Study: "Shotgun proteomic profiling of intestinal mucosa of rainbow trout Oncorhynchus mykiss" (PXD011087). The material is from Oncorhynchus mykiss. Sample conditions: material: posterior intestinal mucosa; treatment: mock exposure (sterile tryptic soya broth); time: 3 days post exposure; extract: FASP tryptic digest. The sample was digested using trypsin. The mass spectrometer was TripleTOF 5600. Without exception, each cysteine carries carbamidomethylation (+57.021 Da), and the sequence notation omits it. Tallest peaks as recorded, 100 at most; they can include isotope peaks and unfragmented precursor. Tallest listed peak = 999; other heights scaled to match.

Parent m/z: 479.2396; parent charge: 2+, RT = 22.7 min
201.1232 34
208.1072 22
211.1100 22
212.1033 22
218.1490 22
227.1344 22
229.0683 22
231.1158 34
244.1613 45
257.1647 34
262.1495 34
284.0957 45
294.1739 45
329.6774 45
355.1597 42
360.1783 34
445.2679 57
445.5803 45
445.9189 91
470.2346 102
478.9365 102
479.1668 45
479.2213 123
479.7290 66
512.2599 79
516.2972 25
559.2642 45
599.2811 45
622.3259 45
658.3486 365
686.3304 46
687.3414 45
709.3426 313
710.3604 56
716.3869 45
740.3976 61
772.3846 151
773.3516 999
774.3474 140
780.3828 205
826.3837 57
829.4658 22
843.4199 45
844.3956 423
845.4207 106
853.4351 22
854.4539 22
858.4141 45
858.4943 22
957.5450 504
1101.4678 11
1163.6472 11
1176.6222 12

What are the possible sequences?
IASSSM(+15.99)AFK, 99%

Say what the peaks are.
773.3516 → y7
844.3956 → y8
470.2346 → precursor-H2O^2
512.2599 → y4
826.3837 → y8-H2O
686.3304 → y6
599.2811 → y5
244.1613 → a3
622.3259 → y6-CH4SO

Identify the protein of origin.
Transgelin (LOC110507556, A0A060WCS8), residues 88 to 96 (not unique: other genes encoding it, 2).

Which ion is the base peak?
Ion: y7. m/z: 773.3516. Corresponds to the last 7 residues (SSSMAFK), charge 1+.

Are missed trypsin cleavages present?
No.

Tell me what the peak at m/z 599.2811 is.
m/z 599.2811: y5, the last 5 residues (SMAFK), charge 1+.